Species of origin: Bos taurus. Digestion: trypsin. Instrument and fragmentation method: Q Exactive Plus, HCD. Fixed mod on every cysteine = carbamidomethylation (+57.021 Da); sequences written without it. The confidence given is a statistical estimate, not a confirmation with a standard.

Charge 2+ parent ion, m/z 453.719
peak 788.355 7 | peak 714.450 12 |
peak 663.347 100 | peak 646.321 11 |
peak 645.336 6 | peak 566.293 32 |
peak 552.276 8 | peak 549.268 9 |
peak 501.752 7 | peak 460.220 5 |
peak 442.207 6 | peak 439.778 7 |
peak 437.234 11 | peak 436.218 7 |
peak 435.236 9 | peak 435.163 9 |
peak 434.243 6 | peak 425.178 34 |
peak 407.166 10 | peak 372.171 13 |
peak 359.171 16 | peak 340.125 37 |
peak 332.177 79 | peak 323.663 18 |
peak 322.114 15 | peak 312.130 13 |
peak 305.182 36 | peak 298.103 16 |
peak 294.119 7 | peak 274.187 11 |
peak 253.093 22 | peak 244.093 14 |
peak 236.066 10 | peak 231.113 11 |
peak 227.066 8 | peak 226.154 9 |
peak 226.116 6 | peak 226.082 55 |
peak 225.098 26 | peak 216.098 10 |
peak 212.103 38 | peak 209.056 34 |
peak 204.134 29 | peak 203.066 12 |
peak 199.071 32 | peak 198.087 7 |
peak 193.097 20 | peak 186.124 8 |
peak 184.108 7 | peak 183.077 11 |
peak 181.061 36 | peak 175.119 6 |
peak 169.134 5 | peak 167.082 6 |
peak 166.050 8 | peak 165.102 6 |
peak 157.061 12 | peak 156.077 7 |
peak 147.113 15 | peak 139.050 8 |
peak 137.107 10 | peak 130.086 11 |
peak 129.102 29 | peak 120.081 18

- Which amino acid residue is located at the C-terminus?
  Lysine (K).

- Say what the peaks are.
  147.113 y1 +K, 204.134 y2 +G, 305.182 y3 +T, 566.293 y5 +NF, 663.347 y6 +P, 332.177 y6^2+, 244.093 b2 +EN, 129.102 y1-18, 130.086 y1-17, 186.124 y2-18, 434.243 y4-18, 549.268 y5-17, 645.336 y6-18, 646.321 y6-17, 323.663 y6-17^2+, 226.082 b2-18, 227.066 b2-17, 216.098 a2, 184.108 internal NP-28, 212.103 internal NP, 359.171 internal PNF, 460.220 internal PNFT, 120.081 immonium F

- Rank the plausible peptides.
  {"ENPNFTGK": "almost certain"}

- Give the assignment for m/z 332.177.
  You are looking at y6^2+ at m/z 332.177, which corresponds to the last 6 residues (PNFTGK), charge 2+.

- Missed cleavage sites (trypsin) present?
  No.

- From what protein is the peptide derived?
  Beta-crystallin B2 (CRYBB2, P02522), residues 113 to 120.